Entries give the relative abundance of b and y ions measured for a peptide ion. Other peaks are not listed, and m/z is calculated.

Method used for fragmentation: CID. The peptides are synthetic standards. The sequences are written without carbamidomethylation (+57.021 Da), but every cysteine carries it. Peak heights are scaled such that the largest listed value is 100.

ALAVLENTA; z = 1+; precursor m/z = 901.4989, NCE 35
305.1456	1	y3
355.2340	5	b4
468.3181	12	b5
547.2722	10	y5
597.3607	23	b6
646.3406	12	y6
711.4036	16	b7
717.3777	5	y7
812.4512	100	b8
830.4618	15	y8

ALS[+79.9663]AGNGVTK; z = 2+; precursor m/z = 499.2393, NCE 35
147.1128	4	y1
185.1284	52	b2
248.1605	13	y2
259.6503	1	y5²⁺
288.1610	2	y6²⁺
323.6796	1	y7²⁺
347.2289	6	y3
352.1268	23	b3
404.2504	17	y4
407.1787	5	y8²⁺
423.1639	5	b4
463.7208	28	y9²⁺
480.1854	30	b5
518.2933	11	y5
575.3148	59	y6
594.2283	4	b6
646.3519	25	y7
651.2498	2	b7
750.3182	2	b8
813.3502	100	y8
851.3658	4	b9

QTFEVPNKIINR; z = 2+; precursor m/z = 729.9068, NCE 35
230.1135	2	b2
289.1619	2	y2
377.1819	2	b3
402.2459	8	y3
427.7640	5	y7²⁺
477.2982	11	y8²⁺
506.2245	6	b4
515.3300	9	y4
541.8195	2	y9²⁺
605.2930	6	b5
615.3537	16	y10²⁺
643.4250	3	y5
665.8775	8	y11²⁺
702.3457	2	b6
757.4679	2	y6
854.5207	100	y7
953.5891	18	y8
1057.5676	1	b9
1082.6317	7	y9
1170.6517	1	b10
1229.7001	6	y10
1284.6947	1	b11

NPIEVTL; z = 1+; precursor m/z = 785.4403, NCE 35
325.1870	11	b3
454.2296	49	b4
461.2606	3	y4
553.2980	100	b5
574.3447	2	y5
654.3457	65	b6
671.3974	5	y6

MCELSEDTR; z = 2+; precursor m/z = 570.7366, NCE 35
175.1190	3	y1
276.1666	35	y2
292.0784	38	b2
360.6798	2	y6²⁺
391.1936	10	y3
421.1210	28	b3
425.2010	5	y7²⁺
505.2164	34	y8²⁺
520.2361	19	y4
534.2051	32	b4
607.2682	69	y5
621.2371	6	b5
720.3522	46	y6
750.2797	3	b6
849.3948	100	y7
865.3066	20	b7
966.3543	2	b8
1009.4255	16	y8

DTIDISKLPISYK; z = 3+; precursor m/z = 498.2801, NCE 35
199.1077	2	y3²⁺
217.0819	11	b2
304.1761	30	y5²⁺
330.1660	2	b3
360.7182	4	y6²⁺
387.2056	6	b7²⁺
397.2082	4	y3
424.7657	5	y7²⁺
443.7477	10	b8²⁺
445.1929	4	b4
468.2816	9	y8²⁺
492.2740	34	b9²⁺
510.2922	3	y4
524.8237	10	y9²⁺
548.8160	2	b10²⁺
558.2770	4	b5
582.3372	49	y10²⁺
607.3450	35	y5
638.8792	100	y11²⁺
645.3090	2	b6
673.8638	1	b12²⁺
689.4030	2	y12²⁺
720.4291	3	y6
773.4039	10	b7
886.4880	5	b8

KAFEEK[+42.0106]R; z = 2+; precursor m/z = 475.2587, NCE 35
175.1190	38	y1
303.1501	2	b5²⁺
345.2245	90	y2
347.2078	1	b3
375.6927	100	y5²⁺
388.2029	4	b6²⁺
411.2112	17	y6²⁺
603.3097	1	y4
605.2930	7	b5
750.3781	8	y5
775.3985	6	b6
821.4152	7	y6

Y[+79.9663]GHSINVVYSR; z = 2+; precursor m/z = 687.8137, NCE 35
262.1510	8	y2
301.0584	1	b2
312.1792	1	y5²⁺
425.2143	38	y3
426.1760	8	b7²⁺
438.1173	31	b3
469.2587	6	y8²⁺
524.2827	43	y4
525.1494	22	b4
537.7881	100	y9²⁺
557.2419	4	b9²⁺
566.2989	24	y10²⁺
600.7579	1	b10²⁺
623.3511	15	y5
638.2334	28	b5
737.3940	54	y6
752.2763	12	b6
850.4781	32	y7
851.3447	41	b7
937.5101	67	y8
950.4131	26	b8
1113.4764	10	b9
1131.5906	37	y10
1200.5085	2	b10

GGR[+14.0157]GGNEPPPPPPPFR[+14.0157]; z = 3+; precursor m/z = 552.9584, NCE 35
168.6051	1	y2²⁺
189.1346	1	y1
314.1843	1	y5²⁺
321.6513	1	b7²⁺
342.1884	1	b4
362.7107	7	y6²⁺
370.1777	10	b8²⁺
399.2099	1	b5
411.2371	15	y7²⁺
418.7041	48	b9²⁺
433.2558	1	y3
459.7634	45	y8²⁺
467.2305	38	b10²⁺
508.2898	100	y9²⁺
513.2528	4	b6
515.7569	10	b11²⁺
564.2833	2	b12²⁺
572.8111	2	y10²⁺
612.8096	2	b13²⁺
627.3613	8	y5
629.8326	4	y11²⁺
642.2954	41	b7
658.3433	2	y12²⁺
661.3360	1	b14²⁺
724.4141	21	y6
734.8702	1	b15²⁺
739.3482	18	b8
771.9124	3	y14²⁺
821.4669	23	y7
836.4009	12	b9
918.5196	4	y8
933.4537	2	b10

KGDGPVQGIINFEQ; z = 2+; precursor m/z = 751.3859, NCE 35
276.1190	10	y2
301.1506	2	b3
358.1721	1	b4
423.1874	14	y3
426.7323	1	b9²⁺
537.2303	31	y4
540.2958	3	b11²⁺
554.2933	26	b6
613.8300	24	b12²⁺
650.3144	38	y5
678.3513	38	b13²⁺
682.3519	34	b7
739.3734	5	b8
763.3985	2	y6
820.4199	22	y7
852.4574	72	b9
948.4785	25	y8
965.5414	100	b10
1079.5844	38	b11
1144.5997	2	y10
1201.6212	3	y11
1226.6528	51	b12
1355.6954	59	b13

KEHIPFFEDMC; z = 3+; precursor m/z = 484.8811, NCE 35
179.0485	26	y1
310.0890	2	y2
376.7081	2	b6²⁺
425.1159	2	y3
450.2423	3	b7²⁺
508.2878	1	b4
514.7636	2	b8²⁺
572.2771	11	b9²⁺
637.7974	100	b10²⁺

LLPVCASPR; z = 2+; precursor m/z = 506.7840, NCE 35
227.1754	4	b2
393.7000	100	y7²⁺
590.2715	1	y5
786.3927	16	y7

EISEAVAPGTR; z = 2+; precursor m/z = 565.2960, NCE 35
175.1190	3	y1
243.1339	18	b2
330.1660	5	b3
333.1881	2	y3
430.2408	95	y4
444.2327	6	y9²⁺
459.2086	10	b4
500.7747	2	y10²⁺
501.2780	100	y5
530.2457	19	b5
600.3464	53	y6
629.3141	42	b6
671.3835	30	y7
700.3512	50	b7
797.4039	1	b8
800.4261	9	y8
887.4581	55	y9
955.4731	8	b10

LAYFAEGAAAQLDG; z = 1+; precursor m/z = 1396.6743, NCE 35
495.2602	2	b4
695.3399	3	b6
702.3417	5	y8
752.3614	6	b7
823.3985	31	b8
831.3843	3	y9
894.4356	41	b9
902.4214	6	y10
965.4727	76	b10
1049.4899	4	y11
1093.5312	71	b11
1206.6154	100	b12
1212.5531	8	y12
1321.6423	50	b13